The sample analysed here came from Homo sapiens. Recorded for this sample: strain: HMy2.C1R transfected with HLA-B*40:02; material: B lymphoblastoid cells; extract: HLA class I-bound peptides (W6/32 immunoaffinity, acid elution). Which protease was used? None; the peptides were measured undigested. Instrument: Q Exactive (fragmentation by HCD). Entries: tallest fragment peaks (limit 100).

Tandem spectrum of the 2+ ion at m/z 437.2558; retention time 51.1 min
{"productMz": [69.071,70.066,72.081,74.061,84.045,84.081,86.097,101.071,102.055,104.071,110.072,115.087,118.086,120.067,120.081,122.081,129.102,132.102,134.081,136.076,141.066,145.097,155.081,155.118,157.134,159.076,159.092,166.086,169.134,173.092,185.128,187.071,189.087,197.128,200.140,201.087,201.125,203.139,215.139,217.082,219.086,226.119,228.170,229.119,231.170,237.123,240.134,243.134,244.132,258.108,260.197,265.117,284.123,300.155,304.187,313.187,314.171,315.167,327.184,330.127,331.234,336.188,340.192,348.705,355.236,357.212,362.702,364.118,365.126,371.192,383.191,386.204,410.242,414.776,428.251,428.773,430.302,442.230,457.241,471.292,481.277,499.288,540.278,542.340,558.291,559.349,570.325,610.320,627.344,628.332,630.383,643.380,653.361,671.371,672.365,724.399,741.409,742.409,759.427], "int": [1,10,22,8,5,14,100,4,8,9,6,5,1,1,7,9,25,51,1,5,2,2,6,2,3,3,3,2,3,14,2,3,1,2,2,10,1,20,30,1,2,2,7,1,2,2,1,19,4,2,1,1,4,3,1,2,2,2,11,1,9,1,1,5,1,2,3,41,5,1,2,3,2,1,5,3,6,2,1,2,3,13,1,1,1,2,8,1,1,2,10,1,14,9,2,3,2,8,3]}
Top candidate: KDAALATAL
ID confidence: 99%
Could also be: none close
Chemical formula: C38H68N10O13
Monoisotopic mass: 872.4967 Da
Precursor mass error: +0.4 ppm
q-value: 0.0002
Protein: Lamin-B1 (LMNB1, P20700)
Species: Homo sapiens
Neutral mass: 872.497 Da
Order taken from the database: K1-D2
Assigned peaks: imm T (74.061) | imm K-NH3 (84.081) | imm L/I (86.097) | y1 (132.102) | internal AT-CO (145.097) | internal AT-H2O (155.081) | internal DA-CO (159.076) | internal AT (173.092) | y2-H2O (185.128) | internal DA (187.071) | y2 (203.139) | b2-H2O (226.119) | b2 (244.132) | internal DAA (258.108) | y3 (304.187) | b3 (315.167) | b7-H2O++ (327.184) | b7++ (336.188) | y4-H2O (357.212) | b8-H2O++ (362.702) | internal DAAL (371.192) | b4 (386.204) | precursor-H2O++ (428.251) | a5 (471.292) | b5-H2O (481.277) | b5 (499.288) | y6 (559.349) | b6 (570.325) | y7 (630.383) | a7 (643.380) | b7-H2O (653.361) | b7 (671.371) | b8-H2O (724.399) | b8 (742.409)